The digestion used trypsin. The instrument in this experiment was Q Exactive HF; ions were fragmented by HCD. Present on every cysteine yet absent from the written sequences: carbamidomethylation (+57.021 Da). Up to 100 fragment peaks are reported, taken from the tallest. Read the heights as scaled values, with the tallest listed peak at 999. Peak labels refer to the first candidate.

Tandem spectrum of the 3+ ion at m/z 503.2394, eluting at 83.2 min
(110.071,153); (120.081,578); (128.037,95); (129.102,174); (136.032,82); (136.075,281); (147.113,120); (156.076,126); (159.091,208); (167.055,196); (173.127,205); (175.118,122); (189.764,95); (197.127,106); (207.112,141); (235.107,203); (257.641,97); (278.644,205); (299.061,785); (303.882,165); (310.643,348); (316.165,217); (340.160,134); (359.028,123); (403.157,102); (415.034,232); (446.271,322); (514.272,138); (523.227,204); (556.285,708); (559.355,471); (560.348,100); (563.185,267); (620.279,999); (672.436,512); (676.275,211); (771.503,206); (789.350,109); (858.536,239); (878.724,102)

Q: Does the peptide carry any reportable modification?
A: Yes, report oxidation on M10.

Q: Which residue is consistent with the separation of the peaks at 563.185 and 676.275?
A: The spacing of 113.090 matches leucine or isoleucine (L/I), whose residue mass is 113.084.

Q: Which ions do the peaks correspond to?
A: 159.091 (immonium W); 175.118 (y1); 278.644 (y5-CH4SO++); 310.643 (y5++); 403.157 (SWE internal); 523.227 (y4); 556.285 (y5-CH4SO); 563.185 (b4); 620.279 (y5); 676.275 (b5); 789.350 (b6)

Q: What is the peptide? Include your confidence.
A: CSWEILVPSM[+15.9949]NR
Reliability: firm, 99%